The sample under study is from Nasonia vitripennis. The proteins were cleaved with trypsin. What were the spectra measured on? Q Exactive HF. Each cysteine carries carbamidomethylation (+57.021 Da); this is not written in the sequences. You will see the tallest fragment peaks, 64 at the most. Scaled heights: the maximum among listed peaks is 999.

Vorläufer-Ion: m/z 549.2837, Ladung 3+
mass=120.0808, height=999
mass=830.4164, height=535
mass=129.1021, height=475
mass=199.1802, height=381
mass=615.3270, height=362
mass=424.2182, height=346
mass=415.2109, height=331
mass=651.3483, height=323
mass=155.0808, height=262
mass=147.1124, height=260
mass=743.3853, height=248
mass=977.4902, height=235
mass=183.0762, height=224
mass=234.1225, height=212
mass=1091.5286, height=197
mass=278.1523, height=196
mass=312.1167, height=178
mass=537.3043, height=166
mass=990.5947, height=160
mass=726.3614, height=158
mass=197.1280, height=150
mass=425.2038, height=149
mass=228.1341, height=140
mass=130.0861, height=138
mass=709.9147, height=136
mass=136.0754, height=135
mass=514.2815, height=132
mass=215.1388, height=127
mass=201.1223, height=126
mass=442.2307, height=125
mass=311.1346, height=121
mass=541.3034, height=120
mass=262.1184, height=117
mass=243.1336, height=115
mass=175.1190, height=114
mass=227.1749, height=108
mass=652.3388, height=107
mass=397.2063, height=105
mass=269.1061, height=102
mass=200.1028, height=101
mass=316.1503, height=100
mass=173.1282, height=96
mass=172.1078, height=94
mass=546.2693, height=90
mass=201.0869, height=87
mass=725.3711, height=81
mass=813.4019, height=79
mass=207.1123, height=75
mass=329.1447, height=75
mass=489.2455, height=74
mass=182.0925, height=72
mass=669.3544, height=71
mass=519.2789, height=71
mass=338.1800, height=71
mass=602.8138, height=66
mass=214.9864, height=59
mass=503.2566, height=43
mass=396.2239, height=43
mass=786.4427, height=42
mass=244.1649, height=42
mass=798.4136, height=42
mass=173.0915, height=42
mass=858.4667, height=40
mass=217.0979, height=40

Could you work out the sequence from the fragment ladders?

The precursor sits at m/z 549.2837 with charge 3+, so the neutral mass is 1644.829 Da.

y series, read from the C-terminus, beginning at water plus a proton (19.018):
y1 147.1124: +128.0946 = K
y2 278.1523: +131.0399 = M
y3 415.2109: +137.0586 = H
y4 514.2815: +99.0706 = V
y5 615.3270: +101.0455 = T
y6 743.3853: +128.0583 = Q
y7 830.4164: +87.0311 = S
y8 977.4902: +147.0738 = F
y9 1091.5286: +114.0384 = N
End of the y ladder to MH+: 554.31 = an open gap

b ladder as read from the N-terminus, with a proton (1.007) as the base:
b2 200.1028: +199.0955 = possibly A + Q (order not shown)
b3 329.1447: +129.0419 = E
b4 442.2307: +113.0860 = L/I
b6 669.3544: +227.1237 = possibly A + R, or L/I + N, or Q + V (order not shown)

Joining the ladders at b 442.2307 and y 1091.5286: 113.08 = L/I

Putting the steps together: [gap 199.0955]ELLNFSQTVHMK. This is not a full sequence. L = Leu or Ile.

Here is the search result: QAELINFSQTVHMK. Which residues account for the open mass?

199.0955: QA, 199.096 by calculation
The whole peptide comes to 1644.829 Da, against 1644.829 measured.

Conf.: confident
Matched peaks: 147.1124 = y1, 278.1523 = y2, 415.2109 = y3, 514.2815 = y4, 615.3270 = y5, 743.3853 = y6, 830.4164 = y7, 977.4902 = y8, 489.2455 = y8(2+), 1091.5286 = y9, 546.2693 = y9(2+), 602.8138 = y10(2+), 200.1028 = b2, 329.1447 = b3, 442.2307 = b4, 669.3544 = b6, 129.1021 = y1-18, 130.0861 = y1-17, 725.3711 = y6-18, 726.3614 = y6-17, 182.0925 = b2-18, 183.0762 = b2-17, 311.1346 = b3-18, 312.1167 = b3-17, 424.2182 = b4-18, 425.2038 = b4-17, 537.3043 = b5-18, 651.3483 = b6-18, 798.4136 = b7-18, 172.1078 = a2, 173.0915 = int. AE-28, 173.1282 = int. TV-28, 199.1802 = int. LI-28, 201.0869 = int. AE, 201.1223 = int. TV, 215.1388 = int. EL-28, 227.1749 = int. LI, 228.1341 = int. IN, 234.1225 = int. NF-28, 243.1336 = int. EL, 262.1184 = int. NF, 269.1061 = int. HM, 338.1800 = int. TVH, 120.0808 = immonium F